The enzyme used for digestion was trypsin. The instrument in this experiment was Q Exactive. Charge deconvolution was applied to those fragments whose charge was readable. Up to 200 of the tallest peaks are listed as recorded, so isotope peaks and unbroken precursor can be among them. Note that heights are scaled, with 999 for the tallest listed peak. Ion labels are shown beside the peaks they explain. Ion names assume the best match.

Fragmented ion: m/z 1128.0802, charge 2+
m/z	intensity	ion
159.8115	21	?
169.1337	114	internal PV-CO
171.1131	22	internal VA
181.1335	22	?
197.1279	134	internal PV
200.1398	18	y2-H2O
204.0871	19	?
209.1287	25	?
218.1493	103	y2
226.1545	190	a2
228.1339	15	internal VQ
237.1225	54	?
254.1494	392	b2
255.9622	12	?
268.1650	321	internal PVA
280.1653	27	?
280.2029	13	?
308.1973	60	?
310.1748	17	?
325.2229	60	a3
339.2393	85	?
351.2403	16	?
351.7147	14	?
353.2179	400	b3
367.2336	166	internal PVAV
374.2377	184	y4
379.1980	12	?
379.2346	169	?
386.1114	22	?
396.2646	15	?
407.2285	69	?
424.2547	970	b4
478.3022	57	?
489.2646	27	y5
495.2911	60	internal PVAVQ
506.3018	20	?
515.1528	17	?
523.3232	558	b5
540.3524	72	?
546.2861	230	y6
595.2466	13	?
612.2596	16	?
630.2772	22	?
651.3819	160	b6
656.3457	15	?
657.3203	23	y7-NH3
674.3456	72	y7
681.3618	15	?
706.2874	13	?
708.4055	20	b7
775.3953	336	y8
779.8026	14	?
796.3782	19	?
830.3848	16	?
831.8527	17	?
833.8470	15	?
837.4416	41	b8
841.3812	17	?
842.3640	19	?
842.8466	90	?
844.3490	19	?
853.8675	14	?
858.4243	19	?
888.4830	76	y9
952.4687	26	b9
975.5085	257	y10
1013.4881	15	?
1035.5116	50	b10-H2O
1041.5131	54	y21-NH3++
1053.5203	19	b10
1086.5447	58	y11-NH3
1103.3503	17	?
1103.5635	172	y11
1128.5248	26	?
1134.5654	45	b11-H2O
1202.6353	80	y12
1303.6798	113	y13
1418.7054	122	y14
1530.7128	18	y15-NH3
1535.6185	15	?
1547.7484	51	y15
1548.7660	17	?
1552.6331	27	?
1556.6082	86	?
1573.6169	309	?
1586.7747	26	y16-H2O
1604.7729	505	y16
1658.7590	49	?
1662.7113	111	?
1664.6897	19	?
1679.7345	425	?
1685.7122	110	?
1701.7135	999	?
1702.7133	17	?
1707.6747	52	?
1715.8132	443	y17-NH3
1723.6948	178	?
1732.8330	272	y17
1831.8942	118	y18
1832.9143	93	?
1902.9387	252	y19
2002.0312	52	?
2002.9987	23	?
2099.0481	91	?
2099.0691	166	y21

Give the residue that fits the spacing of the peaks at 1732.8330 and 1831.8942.
The separation is 99.0612, consistent with valine (V) at residue mass 99.0684.

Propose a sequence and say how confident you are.
[Carbamidomethyl]-VPVAVQGEDTVQSLTQGDGVAK
Assignment confidence: 0.85

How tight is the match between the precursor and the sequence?
From the calculated m/z, 1128.0793, an error of +0.8 ppm follows.

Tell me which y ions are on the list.
y2, y4, y5, y6, y7, y8, y9, y10, y11, y12, y13, y14, y15, y16, y17, y18, y19 and y21.

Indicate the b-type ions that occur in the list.
b2, b3, b4, b5, b6, b7, b8, b9 and b10.